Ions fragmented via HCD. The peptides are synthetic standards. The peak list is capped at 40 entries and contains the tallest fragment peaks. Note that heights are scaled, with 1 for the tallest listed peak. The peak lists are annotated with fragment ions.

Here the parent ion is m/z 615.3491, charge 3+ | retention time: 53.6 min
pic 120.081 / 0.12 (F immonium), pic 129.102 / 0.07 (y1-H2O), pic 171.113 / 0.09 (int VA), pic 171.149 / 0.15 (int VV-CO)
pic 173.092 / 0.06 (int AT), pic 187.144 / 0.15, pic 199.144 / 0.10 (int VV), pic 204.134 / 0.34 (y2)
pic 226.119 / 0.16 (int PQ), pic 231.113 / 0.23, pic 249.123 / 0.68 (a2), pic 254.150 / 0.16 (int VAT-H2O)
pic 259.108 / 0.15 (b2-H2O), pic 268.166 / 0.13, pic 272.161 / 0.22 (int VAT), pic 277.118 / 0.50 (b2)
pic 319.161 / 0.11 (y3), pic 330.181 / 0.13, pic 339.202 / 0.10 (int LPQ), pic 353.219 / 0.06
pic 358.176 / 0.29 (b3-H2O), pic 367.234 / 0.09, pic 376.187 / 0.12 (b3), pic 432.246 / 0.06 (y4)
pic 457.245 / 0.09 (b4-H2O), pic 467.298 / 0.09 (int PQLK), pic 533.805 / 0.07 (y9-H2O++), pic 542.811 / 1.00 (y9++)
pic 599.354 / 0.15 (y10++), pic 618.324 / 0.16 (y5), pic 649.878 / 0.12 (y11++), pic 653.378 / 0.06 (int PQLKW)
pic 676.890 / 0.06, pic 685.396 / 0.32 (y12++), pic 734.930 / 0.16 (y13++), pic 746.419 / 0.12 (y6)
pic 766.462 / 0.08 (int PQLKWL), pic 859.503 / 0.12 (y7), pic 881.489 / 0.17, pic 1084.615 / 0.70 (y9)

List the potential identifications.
{"EFVVATLPQLKWLDGK": 0.99}

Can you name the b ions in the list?
b2 and b3.